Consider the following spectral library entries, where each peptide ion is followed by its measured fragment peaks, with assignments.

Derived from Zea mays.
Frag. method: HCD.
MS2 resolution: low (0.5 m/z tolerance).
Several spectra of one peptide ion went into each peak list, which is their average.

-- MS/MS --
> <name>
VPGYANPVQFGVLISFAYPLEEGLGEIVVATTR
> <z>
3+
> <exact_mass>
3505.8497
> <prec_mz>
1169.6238
Peak m/z, I(rel), ion
120.1, 465, imm F
175.1, 229, y(1)
183.1, 316, 
296.1, 256, 
340.1, 289, 
377.2, 322, y(3)
399.5, 240, b(8)^2
448.1, 497, y(4)
469.1, 252, 
547.2, 286, y(5)
565.8, 1000, b(11)^2
566.5, 208, 
567.2, 225, 
601.3, 209, 
602.3, 262, b(6)
615.4, 923, b(12)^2
616.2, 280, 
646.4, 217, y(6)
671.8, 692, b(13)^2
672.7, 383, 
728.5, 318, b(14)^2
762.8, 319, 
792.5, 217, y(15)^2
874.0, 236, y(16)^2
926.4, 297, b(9)
945.5, 720, y(9)
946.5, 260, y(9) 13C
1007.5, 204, 
1058.6, 203, y(10)
1115.5, 418, y(11)
1116.6, 438, 
1130.4, 550, b(11)
1131.4, 384, b(11) 13C
1229.5, 668, b(12)
1230.5, 543, b(12) 13C
1244.5, 292, y(12)
1342.5, 303, b(13)
1583.8, 993, y(15)
1584.9, 884, y(15) 13C
1585.9, 323, 
P(correct): 0.99

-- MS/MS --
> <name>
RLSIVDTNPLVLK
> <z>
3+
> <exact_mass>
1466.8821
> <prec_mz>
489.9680
Peak m/z, I(rel), ion
129.4, 171, 
130.2, 87, 
147.1, 148, y(1)
183.3, 152, 
211.1, 242, 
260.2, 150, y(2)
270.3, 105, b(2)
272.2, 89, 
285.2, 117, b(5)^2 or y(5)^2
310.3, 243, 
313.0, 92, 
325.2, 174, 
357.3, 251, b(3)
359.3, 148, y(3)
423.4, 73, 
424.3, 72, 
441.4, 73, 
442.4, 522, a(4)
443.3, 91, 
456.3, 99, 
470.4, 915, b(4)
471.4, 168, b(4) 13C
472.4, 90, y(4)
541.4, 206, a(5)
569.5, 1000, y(5) or b(5)
570.4, 152, 
603.4, 89, 
604.5, 87, 
674.5, 75, 
683.5, 102, y(6)
684.5, 608, b(6)
685.5, 125, b(6) 13C
745.5, 69, 
746.6, 74, 
767.6, 184, b(7)-H2O or y(7)-NH3
784.6, 106, y(7)
785.5, 130, b(7)
881.6, 84, b(8)-H2O or y(8)-H2O
882.6, 81, 
899.6, 246, y(8) or b(8)
P(correct): 0.99

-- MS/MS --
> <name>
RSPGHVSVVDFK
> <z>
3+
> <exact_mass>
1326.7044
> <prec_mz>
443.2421
Peak m/z, I(rel), ion
129.5, 654, 
130.3, 171, 
136.0, 802, 
138.1, 138, 
147.2, 537, y(1)
157.1, 353, 
158.1, 138, 
159.1, 250, 
175.2, 456, 
185.2, 250, 
187.1, 240, 
254.3, 651, 
268.2, 820, b(5)^2
276.2, 141, y(2)-H2O
283.2, 387, 
288.2, 167, 
294.2, 812, y(2)
317.8, 271, b(6)^2
352.3, 767, 
361.3, 612, b(7)^2
370.3, 191, a(4)
398.3, 1000, b(4)
399.3, 170, b(4) 13C
401.5, 381, 
403.3, 159, 
409.3, 153, y(3)
446.3, 345, 
507.4, 246, a(5)
508.4, 213, 
516.4, 258, 
517.7, 155, 
535.3, 838, b(5)
536.4, 188, b(5) 13C
575.4, 739, 
587.4, 211, 
694.5, 258, y(6)
701.5, 616, 
702.5, 160, 
738.5, 296, 
772.5, 308, 
P(correct): 0.99

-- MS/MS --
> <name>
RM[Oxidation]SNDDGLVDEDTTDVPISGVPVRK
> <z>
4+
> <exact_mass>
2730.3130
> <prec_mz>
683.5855
Peak m/z, I(rel), ion
136.0, 89, 
185.1, 96, 
203.2, 87, 
217.2, 107, 
245.1, 92, 
430.4, 94, 
476.9, 209, y(9)^2
499.4, 284, y(4)
500.4, 89, y(4) 13C
526.2, 103, 
641.4, 79, y(18)-H2O^3
655.5, 111, y(6)
677.4, 95, 
728.4, 172, 
735.3, 105, b(6)
742.6, 353, y(7) or y(14)^2
743.6, 143, 
758.4, 86, 
774.6, 102, b(14)-H2O^2
776.4, 83, 
792.3, 603, b(7)
793.3, 202, b(7) 13C
806.9, 85, y(15)^2
813.5, 130, 
824.6, 137, 
830.7, 81, 
841.5, 188, 
855.6, 100, y(8)
864.7, 298, y(16)^2
865.6, 81, 
877.5, 158, 
894.6, 99, 
905.5, 611, b(8)
906.4, 244, b(8) 13C
914.2, 142, y(17)^2
952.7, 1000, y(9)
953.6, 423, y(9) 13C
954.7, 118, 
1051.7, 142, y(10)
1166.7, 104, y(11)
P(correct): 0.99